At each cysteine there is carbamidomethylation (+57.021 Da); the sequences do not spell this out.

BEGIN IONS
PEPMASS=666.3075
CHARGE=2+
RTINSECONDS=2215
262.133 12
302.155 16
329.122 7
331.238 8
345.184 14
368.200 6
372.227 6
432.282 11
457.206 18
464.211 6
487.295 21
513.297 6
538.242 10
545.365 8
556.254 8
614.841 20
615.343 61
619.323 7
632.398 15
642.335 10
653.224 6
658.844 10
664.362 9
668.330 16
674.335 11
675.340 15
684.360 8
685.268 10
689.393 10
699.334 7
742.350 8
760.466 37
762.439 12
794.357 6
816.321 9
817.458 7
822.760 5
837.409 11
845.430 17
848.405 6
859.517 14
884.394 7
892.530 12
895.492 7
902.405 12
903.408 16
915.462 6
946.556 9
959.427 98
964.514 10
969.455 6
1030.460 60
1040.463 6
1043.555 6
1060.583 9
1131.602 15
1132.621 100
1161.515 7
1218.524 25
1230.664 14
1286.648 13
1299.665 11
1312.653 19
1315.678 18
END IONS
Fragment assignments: {"y7": 902.41, "y8 +G": 959.43, "y9 +A": 1030.46, "y10 +M": 1161.52, "y11 +G": 1218.52, "b3 +IGM": 302.16, "y7-H2O": 884.39}
Best match: IGMAGGFCYIDK 90%
Elemental formula: C59H90N14O17S2; Theoretical neutral mass: 1330.6050 Da; Share of listed intensity explained: 23%; Backbone bonds with an ion: 5 of 11; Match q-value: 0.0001; Neutral mass: 1330.600 Da; Residues the ladder does not order: G6-K12

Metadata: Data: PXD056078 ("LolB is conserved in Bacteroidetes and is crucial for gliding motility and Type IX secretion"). The sample material stems from Flavobacterium johnsoniae. Proteolysis was carried out with trypsin. Spectra from timsTOF Pro.